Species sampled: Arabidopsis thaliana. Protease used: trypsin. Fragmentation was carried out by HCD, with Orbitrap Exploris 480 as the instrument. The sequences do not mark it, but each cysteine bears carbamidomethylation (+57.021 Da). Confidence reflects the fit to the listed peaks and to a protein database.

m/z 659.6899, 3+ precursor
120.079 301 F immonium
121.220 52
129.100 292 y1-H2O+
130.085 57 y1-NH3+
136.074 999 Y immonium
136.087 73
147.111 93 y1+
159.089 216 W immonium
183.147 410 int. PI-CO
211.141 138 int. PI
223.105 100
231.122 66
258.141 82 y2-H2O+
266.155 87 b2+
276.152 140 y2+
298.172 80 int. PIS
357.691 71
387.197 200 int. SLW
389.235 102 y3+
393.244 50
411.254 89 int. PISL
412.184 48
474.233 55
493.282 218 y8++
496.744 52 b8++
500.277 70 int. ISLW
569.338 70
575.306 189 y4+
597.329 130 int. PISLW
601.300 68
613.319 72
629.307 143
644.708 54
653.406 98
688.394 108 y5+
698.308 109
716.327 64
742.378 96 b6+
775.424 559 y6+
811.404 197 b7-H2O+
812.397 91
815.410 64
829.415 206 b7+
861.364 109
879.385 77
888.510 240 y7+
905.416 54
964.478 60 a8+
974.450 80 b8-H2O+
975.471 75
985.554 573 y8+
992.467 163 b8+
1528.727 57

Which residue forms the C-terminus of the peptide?
The residue is lysine (K).

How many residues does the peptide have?
16 residues.

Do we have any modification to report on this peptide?
No reportable modification.

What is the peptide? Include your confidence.
* KHSEFISYPISLWIEK (confidence 99%)

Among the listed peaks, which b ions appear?
b2, b6, b7 and b8.

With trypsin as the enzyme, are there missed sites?
Count: 1. Location: after K1.

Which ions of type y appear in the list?
y1, y2, y3, y4, y5, y6, y7 and y8.

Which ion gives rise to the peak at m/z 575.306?
The signal at m/z 575.306 corresponds to y4+, namely the last 4 residues (WIEK), charge 1+.